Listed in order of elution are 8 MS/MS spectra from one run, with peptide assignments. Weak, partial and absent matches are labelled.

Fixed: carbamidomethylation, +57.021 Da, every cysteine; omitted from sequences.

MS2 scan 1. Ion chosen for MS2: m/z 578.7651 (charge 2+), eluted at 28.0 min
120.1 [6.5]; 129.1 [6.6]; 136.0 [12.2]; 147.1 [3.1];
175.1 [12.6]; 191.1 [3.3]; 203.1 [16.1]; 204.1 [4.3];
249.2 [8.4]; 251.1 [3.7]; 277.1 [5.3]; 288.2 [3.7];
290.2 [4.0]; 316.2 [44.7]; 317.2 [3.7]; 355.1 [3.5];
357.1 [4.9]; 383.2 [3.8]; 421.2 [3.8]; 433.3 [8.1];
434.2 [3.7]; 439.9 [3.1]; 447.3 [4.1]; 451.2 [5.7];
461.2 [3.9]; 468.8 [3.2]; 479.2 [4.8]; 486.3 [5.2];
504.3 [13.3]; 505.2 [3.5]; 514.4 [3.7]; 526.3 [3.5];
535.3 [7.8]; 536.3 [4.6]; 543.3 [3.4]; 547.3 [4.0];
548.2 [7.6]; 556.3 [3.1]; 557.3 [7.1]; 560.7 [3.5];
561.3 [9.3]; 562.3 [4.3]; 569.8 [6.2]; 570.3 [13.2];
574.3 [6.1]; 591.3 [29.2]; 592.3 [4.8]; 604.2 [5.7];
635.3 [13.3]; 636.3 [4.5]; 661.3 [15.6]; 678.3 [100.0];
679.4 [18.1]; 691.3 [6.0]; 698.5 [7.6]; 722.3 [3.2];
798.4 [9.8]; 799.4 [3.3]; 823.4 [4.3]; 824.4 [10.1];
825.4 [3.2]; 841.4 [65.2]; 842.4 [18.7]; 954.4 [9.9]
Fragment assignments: y2+ at 290.2; y3+ at 447.3; y4+ at 504.3; y5+ at 591.3; y6+ at 678.3; y7+ at 841.4; y7++ at 421.2; y8+ at 954.4; y9++ at 535.3; b2+ at 203.1; b3+ at 316.2; b4+ at 479.2; y4-H2O+ at 486.3; y5-NH3+ at 574.3; y6-NH3+ at 661.3; y7-H2O+ at 823.4; y7-NH3+ at 824.4; b4-H2O+ at 461.2; b5-H2O+ at 548.2; b6-H2O+ at 635.3; a3+ at 288.2; a4+ at 451.2; y1+ or a2+ at 175.1; precursor-H2O++ at 569.8; imm Y at 136.0; y4+ 13C at 505.2; y5+ 13C at 592.3; b6-H2O+ 13C at 636.3; y6+ 13C at 679.4; y7-NH3+ 13C at 825.4; y7+ 13C at 842.4
Candidates:
- SDLYSSGR[Deamidated]DR (90%)
Calculated mass: 1155.5156 Da; Error: +0.0 ppm; Cleavages seen: 8 of 9; Residues whose order the peaks leave open: D9-R10

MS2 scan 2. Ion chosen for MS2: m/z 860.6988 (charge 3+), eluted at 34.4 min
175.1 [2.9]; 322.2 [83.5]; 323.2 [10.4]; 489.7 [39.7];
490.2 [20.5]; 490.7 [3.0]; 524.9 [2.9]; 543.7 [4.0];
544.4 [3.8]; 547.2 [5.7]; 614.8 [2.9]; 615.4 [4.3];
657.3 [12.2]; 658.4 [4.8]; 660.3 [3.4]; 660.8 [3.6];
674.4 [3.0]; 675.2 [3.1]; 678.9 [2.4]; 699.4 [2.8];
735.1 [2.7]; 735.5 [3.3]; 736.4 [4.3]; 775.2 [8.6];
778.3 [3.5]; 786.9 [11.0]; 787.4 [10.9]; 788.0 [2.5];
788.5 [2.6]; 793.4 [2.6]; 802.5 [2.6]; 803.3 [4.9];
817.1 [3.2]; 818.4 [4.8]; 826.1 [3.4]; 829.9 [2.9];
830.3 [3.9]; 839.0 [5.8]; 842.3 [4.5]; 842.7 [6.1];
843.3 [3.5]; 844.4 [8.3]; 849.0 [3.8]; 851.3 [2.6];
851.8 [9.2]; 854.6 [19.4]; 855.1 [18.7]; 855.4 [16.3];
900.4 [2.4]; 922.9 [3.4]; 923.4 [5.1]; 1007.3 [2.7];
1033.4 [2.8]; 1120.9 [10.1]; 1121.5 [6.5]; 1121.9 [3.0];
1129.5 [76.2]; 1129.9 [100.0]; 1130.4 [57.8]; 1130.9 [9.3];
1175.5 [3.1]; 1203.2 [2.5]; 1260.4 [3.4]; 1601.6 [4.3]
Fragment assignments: y1+ at 175.1; y2+ at 322.2; y9++ at 489.7; y10++ at 547.2; y12++ at 660.3; y14++ at 786.9; y15++ at 851.8; b8+ at 1007.3; b10+ at 1260.4; b13+ at 1601.6; b15++ at 922.9; b20++ at 1129.9; b21++ at 1203.2; b20-NH3++ or b20-H2O++ at 1120.9; precursor-H2O+++ at 854.6
Candidates:
- NSCNQCNEPRPEDSRPSGGDFR selected as M+1 (90%)
Calculated mass: 2578.0673 Da; Cleavages seen: 8 of 21; Residues whose order the peaks leave open: N1-N7, P9-R10, P11-E12, S14-R15, P16-D20

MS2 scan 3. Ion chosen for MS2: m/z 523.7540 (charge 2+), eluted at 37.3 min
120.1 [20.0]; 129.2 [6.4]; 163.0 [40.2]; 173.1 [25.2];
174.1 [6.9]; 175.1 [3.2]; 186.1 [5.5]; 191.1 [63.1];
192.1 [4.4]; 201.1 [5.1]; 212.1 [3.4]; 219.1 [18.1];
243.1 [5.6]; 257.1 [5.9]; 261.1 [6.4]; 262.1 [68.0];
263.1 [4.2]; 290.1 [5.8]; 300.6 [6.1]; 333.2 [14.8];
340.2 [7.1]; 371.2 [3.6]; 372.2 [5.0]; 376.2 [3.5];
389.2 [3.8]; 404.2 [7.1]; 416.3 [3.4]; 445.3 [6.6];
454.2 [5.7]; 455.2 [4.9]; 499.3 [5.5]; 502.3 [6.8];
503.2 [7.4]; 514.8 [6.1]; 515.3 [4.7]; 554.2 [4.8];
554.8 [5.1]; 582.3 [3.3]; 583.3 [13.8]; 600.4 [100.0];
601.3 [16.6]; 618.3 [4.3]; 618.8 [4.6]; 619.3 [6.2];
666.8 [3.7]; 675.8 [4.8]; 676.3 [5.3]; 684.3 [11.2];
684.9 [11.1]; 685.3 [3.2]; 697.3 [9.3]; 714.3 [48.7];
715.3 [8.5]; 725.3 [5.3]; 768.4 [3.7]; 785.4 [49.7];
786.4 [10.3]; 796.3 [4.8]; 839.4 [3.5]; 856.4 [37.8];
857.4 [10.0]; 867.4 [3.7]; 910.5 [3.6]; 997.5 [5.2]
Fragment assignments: y2+ at 261.1; y3+ at 389.2; y4+ at 503.2; y5+ at 600.4; y5++ at 300.6; y6+ at 714.3; y7+ at 785.4; y8+ at 856.4; b1+ at 191.1; b2+ at 262.1; b3+ at 333.2; b7+ at 786.4; y1-H2O+ at 129.2; y2-H2O+ at 243.1; y3-H2O+ at 371.2; y3-NH3+ at 372.2; y5-H2O+ at 582.3; y5-NH3+ at 583.3; y6-NH3+ at 697.3; y8-NH3+ at 839.4; a1+ at 163.0; precursor-H2O++ at 514.8; imm F at 120.1; y5+ 13C at 601.3; y6+ 13C at 715.3; y8+ 13C at 857.4
Candidates:
- [Carbamyl]-FAANPNQNK (90%)
Calculated mass: 1045.4941 Da; Error: -0.6 ppm; Cleavages seen: 7 of 8; Residues whose order the peaks leave open: N8-K9

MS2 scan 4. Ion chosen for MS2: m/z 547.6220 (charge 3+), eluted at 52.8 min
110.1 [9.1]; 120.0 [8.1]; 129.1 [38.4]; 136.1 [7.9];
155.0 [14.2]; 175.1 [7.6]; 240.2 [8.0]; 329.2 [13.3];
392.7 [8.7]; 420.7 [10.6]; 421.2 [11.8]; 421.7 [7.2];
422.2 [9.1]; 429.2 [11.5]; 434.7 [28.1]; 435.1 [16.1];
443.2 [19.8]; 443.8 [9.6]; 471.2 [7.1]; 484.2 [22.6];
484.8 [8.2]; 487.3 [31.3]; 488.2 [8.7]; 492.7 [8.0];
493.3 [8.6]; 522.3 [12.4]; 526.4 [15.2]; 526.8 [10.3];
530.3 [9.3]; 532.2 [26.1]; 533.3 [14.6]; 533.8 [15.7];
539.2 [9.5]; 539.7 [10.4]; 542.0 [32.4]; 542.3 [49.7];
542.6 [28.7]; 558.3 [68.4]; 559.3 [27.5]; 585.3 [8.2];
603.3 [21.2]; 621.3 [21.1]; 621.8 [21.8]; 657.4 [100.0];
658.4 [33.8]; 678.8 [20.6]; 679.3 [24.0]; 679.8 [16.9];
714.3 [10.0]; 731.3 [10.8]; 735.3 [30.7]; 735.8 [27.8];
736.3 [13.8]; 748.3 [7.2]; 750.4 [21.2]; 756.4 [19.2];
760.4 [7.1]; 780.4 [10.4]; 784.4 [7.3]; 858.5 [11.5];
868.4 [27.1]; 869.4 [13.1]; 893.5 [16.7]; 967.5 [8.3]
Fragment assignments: y1+ at 175.1; y3+ at 329.2; y5+ at 487.3; y6+ at 558.3; y7+ at 657.4; y8+ at 756.4; y9+ at 893.5; y11++ at 539.7; y12++ at 621.8; y13++ at 679.3; y14++ at 735.3; b6+ at 748.3; b7++ at 443.2; b8++ at 492.7; b9++ at 542.3; b5-NH3+ at 603.3; b6-NH3+ at 731.3; precursor-H2O+++ at 542.0; imm H at 110.1; imm Y at 136.1; y5+ 13C at 488.2; y6+ 13C at 559.3; y7+ 13C at 658.4
Candidates:
- [Carbamyl]-KLDYGQHVVAGTPGR (50%)
- K[Carbamyl]LDYGQHVVAGTPGR (10%)
The fragments leave the site open.

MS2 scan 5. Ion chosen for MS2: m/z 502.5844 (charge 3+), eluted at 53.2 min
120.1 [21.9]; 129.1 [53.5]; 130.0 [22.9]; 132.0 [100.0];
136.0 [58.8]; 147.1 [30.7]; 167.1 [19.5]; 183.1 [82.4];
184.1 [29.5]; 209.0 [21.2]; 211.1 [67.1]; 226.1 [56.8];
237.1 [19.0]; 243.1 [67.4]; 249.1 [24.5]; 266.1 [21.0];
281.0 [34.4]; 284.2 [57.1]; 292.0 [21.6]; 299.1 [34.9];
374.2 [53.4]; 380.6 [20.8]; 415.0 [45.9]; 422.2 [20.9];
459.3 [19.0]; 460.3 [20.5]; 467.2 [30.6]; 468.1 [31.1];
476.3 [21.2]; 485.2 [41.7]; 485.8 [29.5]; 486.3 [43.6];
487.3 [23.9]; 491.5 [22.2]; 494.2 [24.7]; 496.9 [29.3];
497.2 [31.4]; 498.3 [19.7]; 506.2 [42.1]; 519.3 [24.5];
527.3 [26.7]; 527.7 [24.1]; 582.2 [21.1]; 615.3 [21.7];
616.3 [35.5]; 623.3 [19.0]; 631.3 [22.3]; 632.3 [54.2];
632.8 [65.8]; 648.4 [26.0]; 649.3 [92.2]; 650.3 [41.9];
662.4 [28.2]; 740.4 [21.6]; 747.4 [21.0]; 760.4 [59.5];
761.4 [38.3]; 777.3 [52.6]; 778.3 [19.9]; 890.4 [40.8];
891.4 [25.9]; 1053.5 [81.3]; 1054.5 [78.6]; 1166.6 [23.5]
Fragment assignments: y1+ at 147.1; y2+ at 284.2; y4+ at 486.3; y5+ at 649.3; y6+ at 777.3; y7+ at 890.4; y8+ at 1053.5; y8++ at 527.3; y9+ at 1166.6; y10++ at 632.8; y10+++ at 422.2; b2+ at 243.1; b5+ at 616.3; y1-H2O+ at 129.1; y2-H2O+ at 266.1; y5-H2O+ at 631.3; y10-H2O++ at 623.3; b2-NH3+ at 226.1; precursor-H2O+++ at 496.9; imm Y at 136.0; y5+ 13C at 650.3; y6+ 13C at 778.3; y7+ 13C at 891.4
Candidates:
- NQPIYIQYSN[Deamidated]HK (90%)
- NQPIYIQ[Deamidated]YSNHK (5%)
The fragments leave the site open.
Calculated mass: 1504.7310 Da; Error: +0.2 ppm; Cleavages seen: 9 of 11; Residues whose order the peaks leave open: N1-Q2, S9-N10

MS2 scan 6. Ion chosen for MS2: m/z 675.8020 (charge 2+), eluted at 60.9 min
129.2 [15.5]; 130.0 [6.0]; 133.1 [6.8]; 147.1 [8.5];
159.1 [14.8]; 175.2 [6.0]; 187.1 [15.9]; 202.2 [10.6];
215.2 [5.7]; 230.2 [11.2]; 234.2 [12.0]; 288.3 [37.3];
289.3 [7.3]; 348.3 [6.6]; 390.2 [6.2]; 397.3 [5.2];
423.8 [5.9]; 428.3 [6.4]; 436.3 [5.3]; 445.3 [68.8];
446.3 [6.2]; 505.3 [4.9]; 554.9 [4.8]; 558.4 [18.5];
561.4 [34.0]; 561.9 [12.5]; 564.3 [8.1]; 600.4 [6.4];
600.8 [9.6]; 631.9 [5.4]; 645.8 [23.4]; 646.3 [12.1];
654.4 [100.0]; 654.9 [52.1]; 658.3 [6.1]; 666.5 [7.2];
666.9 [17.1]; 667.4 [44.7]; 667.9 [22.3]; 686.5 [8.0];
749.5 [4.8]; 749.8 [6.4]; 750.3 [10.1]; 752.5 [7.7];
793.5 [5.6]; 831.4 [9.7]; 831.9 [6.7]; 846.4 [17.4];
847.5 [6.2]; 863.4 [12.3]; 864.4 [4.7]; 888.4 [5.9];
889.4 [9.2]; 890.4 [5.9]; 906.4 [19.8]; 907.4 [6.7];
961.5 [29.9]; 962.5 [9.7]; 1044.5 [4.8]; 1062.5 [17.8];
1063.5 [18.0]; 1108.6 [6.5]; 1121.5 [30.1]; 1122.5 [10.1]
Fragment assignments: y1+ at 147.1; y2+ at 234.2; y3+ at 348.3; y4+ at 445.3; y5+ at 558.4; y6+ at 686.5; y7+ at 846.4; y7++ at 423.8; y8+ at 961.5; y9+ at 1121.5; y9++ at 561.4; b1+ at 230.2; b2+ at 390.2; b3+ at 505.3; b6+ at 906.4; y1-H2O+ at 129.2; y4-NH3+ at 428.3; b6-H2O+ at 888.4; b6-NH3+ at 889.4; a1+ at 202.2; precursor-H2O++ at 666.9; imm W at 159.1; y4+ 13C at 446.3; y7+ 13C at 847.5; b6-NH3+ 13C at 890.4; b6+ 13C at 907.4; y8+ 13C at 962.5; y9+ 13C at 1122.5
Candidates:
- [Carbamyl]-WCDCKLPNSK (90%)
Calculated mass: 1349.5856 Da; Error: +2.8 ppm; Cleavages seen: 9 of 9; Residues whose order the peaks leave open: none

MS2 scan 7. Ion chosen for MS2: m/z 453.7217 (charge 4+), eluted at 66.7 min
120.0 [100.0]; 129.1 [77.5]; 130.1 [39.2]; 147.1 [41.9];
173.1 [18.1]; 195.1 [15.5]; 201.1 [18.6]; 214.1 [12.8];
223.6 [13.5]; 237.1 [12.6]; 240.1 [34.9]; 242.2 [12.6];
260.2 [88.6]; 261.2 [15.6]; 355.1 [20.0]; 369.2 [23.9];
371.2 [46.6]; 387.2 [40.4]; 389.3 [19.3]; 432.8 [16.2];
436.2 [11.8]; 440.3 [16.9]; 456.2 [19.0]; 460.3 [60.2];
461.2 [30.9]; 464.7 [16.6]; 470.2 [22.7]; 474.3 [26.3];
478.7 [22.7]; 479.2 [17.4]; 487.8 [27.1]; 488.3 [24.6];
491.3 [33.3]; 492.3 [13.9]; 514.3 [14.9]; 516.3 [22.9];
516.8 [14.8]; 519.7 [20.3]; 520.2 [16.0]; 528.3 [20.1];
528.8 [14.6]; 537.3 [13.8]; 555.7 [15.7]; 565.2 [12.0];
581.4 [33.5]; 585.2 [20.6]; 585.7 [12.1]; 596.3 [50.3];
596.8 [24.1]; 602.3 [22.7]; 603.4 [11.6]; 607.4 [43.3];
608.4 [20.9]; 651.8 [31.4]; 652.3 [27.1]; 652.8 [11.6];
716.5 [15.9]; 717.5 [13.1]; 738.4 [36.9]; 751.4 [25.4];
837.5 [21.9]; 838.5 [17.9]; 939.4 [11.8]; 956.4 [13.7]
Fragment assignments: y1+ at 147.1; y2+ at 260.2; y3+ at 389.3; y4+ at 460.3; y5+ at 607.4; y6+ at 738.4; y9++ at 516.3; y10++ at 596.3; b9++ at 537.3; y2-H2O+ at 242.2; y3-H2O+ at 371.2; b2-H2O+ at 240.1; b3-H2O+ at 387.2; b4-H2O+ at 474.3; b5-H2O+ at 602.3; b8-H2O+ at 956.4; b9-H2O++ at 528.3; b8++ or y8++ at 487.8; y7+ or b7+ at 837.5; imm F at 120.0; b5-H2O+ 13C at 603.4; y5+ 13C at 608.4
Candidates:
- EKFSQCGHVMFAEIK selected as M+1 (99%)
Calculated mass: 1809.8542 Da; Cleavages seen: 8 of 14; Residues whose order the peaks leave open: E1-Q5, G7-V9

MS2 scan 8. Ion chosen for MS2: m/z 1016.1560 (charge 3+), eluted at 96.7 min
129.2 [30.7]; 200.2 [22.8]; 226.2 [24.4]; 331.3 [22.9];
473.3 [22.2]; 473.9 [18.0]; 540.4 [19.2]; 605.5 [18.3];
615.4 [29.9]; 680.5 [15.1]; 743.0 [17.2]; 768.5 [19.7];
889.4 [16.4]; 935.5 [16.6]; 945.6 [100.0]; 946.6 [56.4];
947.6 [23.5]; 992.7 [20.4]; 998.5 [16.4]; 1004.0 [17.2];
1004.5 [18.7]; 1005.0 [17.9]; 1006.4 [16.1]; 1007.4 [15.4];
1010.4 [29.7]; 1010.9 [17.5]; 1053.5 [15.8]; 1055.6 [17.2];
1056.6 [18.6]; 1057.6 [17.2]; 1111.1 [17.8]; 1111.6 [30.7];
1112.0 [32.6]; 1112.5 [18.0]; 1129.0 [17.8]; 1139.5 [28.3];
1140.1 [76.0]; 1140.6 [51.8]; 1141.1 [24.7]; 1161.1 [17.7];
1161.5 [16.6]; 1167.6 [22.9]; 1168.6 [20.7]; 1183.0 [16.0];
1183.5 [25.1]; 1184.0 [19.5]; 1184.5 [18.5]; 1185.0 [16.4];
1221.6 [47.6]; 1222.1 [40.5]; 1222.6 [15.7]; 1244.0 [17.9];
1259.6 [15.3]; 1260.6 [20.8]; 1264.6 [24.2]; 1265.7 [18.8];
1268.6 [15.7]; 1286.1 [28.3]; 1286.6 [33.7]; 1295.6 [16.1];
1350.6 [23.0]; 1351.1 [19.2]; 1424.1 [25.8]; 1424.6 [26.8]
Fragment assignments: y7+ at 889.4; y9+ at 1167.6; y10+ at 1295.6; y18++ at 1111.1; y19++ at 1139.5; y20++ at 1221.6; y21++ at 1286.1; y22++ at 1350.6; y23++ at 1424.1; b2+ at 200.2; b5+ at 605.5; b6+ at 768.5; y9+ 13C at 1168.6
Candidates:
- AKFEEYGPVIECDIVKDYAFVHMER selected as M+1 (85%)
Calculated mass: 3044.4412 Da; Cleavages seen: 9 of 24; Residues whose order the peaks leave open: A1-K2, P8-V15, D17-Y18, A19-R25

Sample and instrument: The sample was obtained from Homo sapiens. Enzyme used for proteolysis: trypsin. MS instrument: Orbitrap Fusion Lumos | fragmentation: HCD. Expect fragment mass errors of up to 0.5 m/z.